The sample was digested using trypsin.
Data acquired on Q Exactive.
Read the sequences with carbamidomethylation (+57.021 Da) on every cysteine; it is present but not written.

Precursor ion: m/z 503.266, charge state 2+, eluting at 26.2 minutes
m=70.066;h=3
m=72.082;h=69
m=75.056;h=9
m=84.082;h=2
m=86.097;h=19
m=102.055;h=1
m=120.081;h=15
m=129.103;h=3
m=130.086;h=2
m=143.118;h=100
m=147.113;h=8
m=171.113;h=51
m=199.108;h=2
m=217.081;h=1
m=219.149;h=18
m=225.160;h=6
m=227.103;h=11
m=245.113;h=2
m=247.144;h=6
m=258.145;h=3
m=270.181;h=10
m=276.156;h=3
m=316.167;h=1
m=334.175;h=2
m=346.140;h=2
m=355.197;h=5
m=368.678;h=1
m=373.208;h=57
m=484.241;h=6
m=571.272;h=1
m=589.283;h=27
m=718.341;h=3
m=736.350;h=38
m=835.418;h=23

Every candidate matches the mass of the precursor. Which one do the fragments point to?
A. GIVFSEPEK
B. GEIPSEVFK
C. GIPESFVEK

The answer is A. The b and y ions that match come to 9 for A, 2 for B and 5 for C.

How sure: 0.99
Fragment assignments: {"y1": 147.113, "y2": 276.156, "y3": 373.208, "y5": 589.283, "y6": 736.350, "y6²⁺": 368.678, "y7": 835.418, "b2": 171.113, "b3": 270.181, "y1-H2O": 129.103, "y1-NH3": 130.086, "y2-H2O": 258.145, "y3-H2O": 355.197, "y4-H2O": 484.241, "y5-H2O": 571.272, "y6-H2O": 718.341, "a2": 143.118, "int. EP-CO": 199.108, "int. SE": 217.081, "int. VF-CO": 219.149, "int. EP": 227.103, "int. VF": 247.144, "int. VFS-H2O": 316.167, "int. VFS": 334.175, "Imm-P": 70.066, "Imm-V": 72.082, "Imm-K-NH3": 84.082, "Imm-L/I": 86.097, "Imm-E": 102.055, "Imm-F": 120.081}